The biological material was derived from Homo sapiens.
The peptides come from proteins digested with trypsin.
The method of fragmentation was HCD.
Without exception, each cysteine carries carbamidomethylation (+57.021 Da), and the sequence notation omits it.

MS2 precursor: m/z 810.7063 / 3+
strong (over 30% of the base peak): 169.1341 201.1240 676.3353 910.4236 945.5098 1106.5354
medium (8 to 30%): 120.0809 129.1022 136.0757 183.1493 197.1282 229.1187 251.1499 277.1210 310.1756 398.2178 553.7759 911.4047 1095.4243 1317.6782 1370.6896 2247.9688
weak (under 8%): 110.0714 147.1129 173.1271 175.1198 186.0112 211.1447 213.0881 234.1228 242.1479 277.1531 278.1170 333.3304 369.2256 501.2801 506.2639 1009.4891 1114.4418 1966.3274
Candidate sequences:
  DIFEEDNYSPIPVVNEEEYK isolated at M+1 (confidence 90%)
Mods: none; Molecular formula: C109H157N23O40; Bonds covered: 6 of 19; Residues whose order the peaks leave open: D1-I2, F3-I11, V14-E18
Peaks accounted for:
- 147.1129: y1
- 310.1756: y2
- 910.4236: y7
- 1009.4891: y8
- 1106.5354: y9
- 553.7759: y9++
- 229.1187: b2
- 129.1022: y1-H2O
- 1095.4243: b9-H2O
- 201.1240: a2
- 169.1341: internal PV-CO
- 183.1493: internal PI-CO
- 197.1282: internal PV
- 211.1447: internal PI
- 277.1210: internal FE
- 120.0809: imm F
- 136.0757: imm Y